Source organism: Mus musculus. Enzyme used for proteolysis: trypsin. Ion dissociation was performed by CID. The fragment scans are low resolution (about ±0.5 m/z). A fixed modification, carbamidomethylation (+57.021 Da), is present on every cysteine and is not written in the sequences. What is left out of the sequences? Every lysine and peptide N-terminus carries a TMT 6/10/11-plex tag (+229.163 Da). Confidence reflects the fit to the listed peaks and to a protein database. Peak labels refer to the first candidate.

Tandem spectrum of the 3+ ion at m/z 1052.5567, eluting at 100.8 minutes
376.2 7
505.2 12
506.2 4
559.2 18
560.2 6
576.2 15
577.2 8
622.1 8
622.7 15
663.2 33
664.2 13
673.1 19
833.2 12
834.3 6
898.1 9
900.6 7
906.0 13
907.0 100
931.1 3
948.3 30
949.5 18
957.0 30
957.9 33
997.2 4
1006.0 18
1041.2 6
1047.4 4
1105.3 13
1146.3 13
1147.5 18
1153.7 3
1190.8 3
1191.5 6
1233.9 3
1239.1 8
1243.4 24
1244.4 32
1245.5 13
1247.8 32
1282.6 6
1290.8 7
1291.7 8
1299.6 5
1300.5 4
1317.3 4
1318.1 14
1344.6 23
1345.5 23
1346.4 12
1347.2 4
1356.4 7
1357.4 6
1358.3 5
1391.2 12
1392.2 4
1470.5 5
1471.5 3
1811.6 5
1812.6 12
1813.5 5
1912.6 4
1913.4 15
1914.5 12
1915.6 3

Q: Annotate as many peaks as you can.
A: 376.2 y1+; 505.2 y2+; 576.2 y3+; 663.2 y4+; 833.2 y6+; 948.3 y7+; 1047.4 y8+; 1344.6 y11+; 900.6 y15++; 1299.6 y22++; 559.2 b3+; 1146.3 b8+; 1243.4 b9+; 1356.4 b10+; 1811.6 b14+; 622.7 y10++ or b9++; 957.0 y16++ or b15++; 506.2 y2+ iso1; 560.2 b3+ iso1; 664.2 y4+ iso1; 834.3 y6+ iso1; 949.5 y7+ iso1; 1345.5 y11+ iso1; 1357.4 b10+ iso1

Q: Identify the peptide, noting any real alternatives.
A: SLEPCDNTPIIDNITPVVDGISAEK (99%)

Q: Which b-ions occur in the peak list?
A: b3, b8, b9, b10 and b14.

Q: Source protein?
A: Kinesin heavy chain isoform 5C (Kif5c, P28738), residues 389 to 413; it is shared, with other genes numbering 2.

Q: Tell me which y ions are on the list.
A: y1, y2, y3, y4, y6, y7, y8, y11, y15 and y22.